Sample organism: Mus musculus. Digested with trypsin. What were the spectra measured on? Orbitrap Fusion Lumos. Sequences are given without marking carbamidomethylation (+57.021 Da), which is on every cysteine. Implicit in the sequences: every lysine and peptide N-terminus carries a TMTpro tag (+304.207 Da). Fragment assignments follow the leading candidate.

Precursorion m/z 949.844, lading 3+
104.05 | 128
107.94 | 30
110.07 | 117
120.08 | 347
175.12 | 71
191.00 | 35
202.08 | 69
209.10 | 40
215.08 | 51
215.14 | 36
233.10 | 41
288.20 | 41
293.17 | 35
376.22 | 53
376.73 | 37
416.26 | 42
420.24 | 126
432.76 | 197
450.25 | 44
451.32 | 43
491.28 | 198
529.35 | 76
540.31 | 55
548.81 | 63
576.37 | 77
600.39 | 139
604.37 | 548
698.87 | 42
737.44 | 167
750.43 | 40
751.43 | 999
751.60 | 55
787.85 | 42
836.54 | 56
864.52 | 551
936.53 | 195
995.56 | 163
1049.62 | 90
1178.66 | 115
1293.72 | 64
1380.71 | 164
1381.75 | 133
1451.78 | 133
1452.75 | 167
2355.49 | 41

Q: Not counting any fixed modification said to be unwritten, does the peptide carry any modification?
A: No modification to report.

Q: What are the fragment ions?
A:
m/z 104.05: immonium M
m/z 110.07: immonium H
m/z 120.08: immonium F
m/z 175.12: y1
m/z 202.08: int SN
m/z 209.10: int HA
m/z 215.08: int MT-H2O
m/z 233.10: int MT
m/z 288.20: y2
m/z 416.26: y3
m/z 420.24: b1
m/z 450.25: int IAQH
m/z 491.28: b2
m/z 529.35: y4
m/z 576.37: a3
m/z 600.39: y5
m/z 604.37: b3
m/z 737.44: y6
m/z 751.43: b4
m/z 864.52: b5
m/z 936.53: y8
m/z 995.56: b6
m/z 1049.62: y9
m/z 1178.66: y10
m/z 1380.71: y12
m/z 1451.78: y13

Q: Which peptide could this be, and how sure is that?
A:
1. DAIFIMTSNVASDEIAQHALQLR: 99%

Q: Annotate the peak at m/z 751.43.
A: The peak at m/z 751.43 belongs to b4, i.e. the first 4 residues (DAIF), charge 1+.

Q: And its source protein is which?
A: Mitochondrial disaggregase (Clpb, Q60649), residues 458 to 480.

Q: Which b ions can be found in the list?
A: b1, b2, b3, b4, b5 and b6.

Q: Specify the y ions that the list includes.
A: y1, y2, y3, y4, y5, y6, y8, y9, y10, y12 and y13.